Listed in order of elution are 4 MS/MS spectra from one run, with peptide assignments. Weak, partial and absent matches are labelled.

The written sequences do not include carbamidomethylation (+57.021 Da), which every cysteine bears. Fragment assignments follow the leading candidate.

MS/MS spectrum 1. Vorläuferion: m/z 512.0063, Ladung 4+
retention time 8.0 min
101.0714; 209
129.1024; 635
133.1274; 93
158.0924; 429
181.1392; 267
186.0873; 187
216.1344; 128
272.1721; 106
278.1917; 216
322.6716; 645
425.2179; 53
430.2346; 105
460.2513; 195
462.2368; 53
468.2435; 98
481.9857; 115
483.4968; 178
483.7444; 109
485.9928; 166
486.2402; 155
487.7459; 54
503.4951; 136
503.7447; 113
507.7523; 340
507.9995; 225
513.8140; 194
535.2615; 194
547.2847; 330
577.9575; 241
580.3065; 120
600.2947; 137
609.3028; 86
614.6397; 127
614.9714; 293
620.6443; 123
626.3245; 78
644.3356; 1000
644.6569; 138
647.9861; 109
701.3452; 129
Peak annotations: immonium Q 101.0714, a2 158.0924, b2 186.0873, int(KS) 216.1344, y2 272.1721, y6++ 322.6716, b4-NH3 425.2179, y8++ 430.2346, y4 460.2513, y18++++ 483.4968, y18++++ isotope 483.7444, y9++ 487.7459, precursor-NH3++++ 507.7523, precursor-NH3++++ isotope 507.9995, y15+++ 535.2615, y5 547.2847, y16+++ 577.9575, y11++ 580.3065, y17+++ 620.6443, y6-H2O 626.3245, y6 644.3356, b13++ 701.3452
Top hit: NAQKSNQN[Deamidated]GKDSKPSSTPR
Assignment confidence: medium, 65%
Not ruled out: NAQKSN[Deamidated]QNGKDSKPSSTPR, very low, 15%; NAQ[Deamidated]KSNQNGKDSKPSSTPR, very low, 10%; NAQKSNQ[Deamidated]NGKDSKPSSTPR, very low, 5%
Measured neutral mass: 2043.996 Da

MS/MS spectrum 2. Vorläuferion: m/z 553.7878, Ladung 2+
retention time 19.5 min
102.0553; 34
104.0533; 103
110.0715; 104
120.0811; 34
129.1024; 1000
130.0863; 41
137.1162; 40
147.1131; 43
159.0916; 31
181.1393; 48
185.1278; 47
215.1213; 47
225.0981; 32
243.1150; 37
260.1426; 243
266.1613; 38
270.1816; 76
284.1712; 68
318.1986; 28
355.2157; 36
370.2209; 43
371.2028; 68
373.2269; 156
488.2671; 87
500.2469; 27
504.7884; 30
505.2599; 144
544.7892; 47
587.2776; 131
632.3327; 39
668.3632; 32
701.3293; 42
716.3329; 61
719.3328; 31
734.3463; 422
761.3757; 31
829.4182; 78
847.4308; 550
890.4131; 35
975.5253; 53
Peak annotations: immonium E 102.0553, immonium M 104.0533, immonium H 110.0715, immonium F 120.0811, y1-H2O 129.1024, y1-NH3 130.0863, y1 147.1131, int(SH) 225.0981, b2-NH3 243.1150, b2 260.1426, y2-H2O 266.1613, y2 284.1712, b3-H2O 355.2157, y3 371.2028, b3 373.2269, y8++ 488.2671, y4 500.2469, y5 587.2776, y6-H2O 716.3329, y6 734.3463, y7-H2O 829.4182, y7 847.4308, y8 975.5253
Top hit: MKIFSESHK
Assignment confidence: high, 99%
PTMs: none
Matched intensity: 81%
Measured neutral mass: 1105.561 Da
Order not shown by the fragments: none

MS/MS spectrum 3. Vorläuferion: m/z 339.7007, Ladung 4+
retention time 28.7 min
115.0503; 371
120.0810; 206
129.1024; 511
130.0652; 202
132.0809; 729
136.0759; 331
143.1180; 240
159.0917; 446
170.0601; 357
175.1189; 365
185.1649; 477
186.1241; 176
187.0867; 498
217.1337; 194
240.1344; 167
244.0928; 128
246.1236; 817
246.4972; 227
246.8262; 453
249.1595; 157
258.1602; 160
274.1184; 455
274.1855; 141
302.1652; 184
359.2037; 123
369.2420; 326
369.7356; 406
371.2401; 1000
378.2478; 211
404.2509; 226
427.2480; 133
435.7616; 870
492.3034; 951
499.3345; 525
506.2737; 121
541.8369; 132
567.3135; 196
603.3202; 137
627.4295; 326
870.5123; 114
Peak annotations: immonium W 159.0917, y1 175.1189, y3++ 186.1241, int(DQ) 244.0928, a2 246.1236, b2 274.1184, y2 274.1855, y6-NH3++ 369.7356, y3 371.2401, y6++ 378.2478, y7-NH3++ 427.2480, y7++ 435.7616, y8++ 492.3034, y4 499.3345, y9++ 541.8369, y5 627.4295, y7 870.5123
Top hit: SWVIDQKKPVR
Assignment confidence: high, 99%
PTMs: none
Matched intensity: 52%
Measured neutral mass: 1354.774 Da
Order not shown by the fragments: S1-W2

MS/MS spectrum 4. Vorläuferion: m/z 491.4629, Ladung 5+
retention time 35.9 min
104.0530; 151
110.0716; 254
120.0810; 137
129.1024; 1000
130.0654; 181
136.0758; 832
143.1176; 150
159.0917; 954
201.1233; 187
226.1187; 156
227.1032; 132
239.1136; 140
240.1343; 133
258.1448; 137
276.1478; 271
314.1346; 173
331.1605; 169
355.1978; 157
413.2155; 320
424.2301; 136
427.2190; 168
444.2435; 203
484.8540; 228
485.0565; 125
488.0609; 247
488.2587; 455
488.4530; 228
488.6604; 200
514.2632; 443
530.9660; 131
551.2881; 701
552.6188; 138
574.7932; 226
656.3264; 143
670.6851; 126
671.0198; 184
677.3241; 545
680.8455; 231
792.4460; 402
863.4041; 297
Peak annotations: immonium H 110.0716, y1-H2O 129.1024, immonium Y 136.0758, immonium W 159.0917, int(PQ) 226.1187, int(PE) 227.1032, int(TH) 239.1136, y2-H2O 258.1448, b3-NH3 314.1346, b3 331.1605, int(PEK) 355.1978, y3 413.2155, b4-NH3 427.2190, b4 444.2435, precursor-NH3^5 488.0609, precursor-NH3^5 isotope 488.2587, y4 514.2632, b14+++ 530.9660, y13+++ 552.6188, y10-H2O++ 656.3264, y16+++ 670.6851, y16+++ isotope 671.0198, y5 677.3241, y6 863.4041
Top hit: KSDIPEKPKTPQQLWYTHEK
Assignment confidence: fairly high, 90%
PTMs: none
Matched intensity: 67%
Measured neutral mass: 2452.278 Da
Order not shown by the fragments: K1-D3, P5-K7, P8-L14, H18-K20

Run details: Sample organism: Homo sapiens. Sample conditions: extract: whole proteome; method: triplex SILAC (light/medium/heavy), basic reversed-phase fractionation, Q Exactive; silac mix: light lenalidomide 1 uM, medium lenalidomide 10 uM, heavy DMSO; fraction: 05. The peptides come from proteins digested with trypsin. Fragmentation: HCD.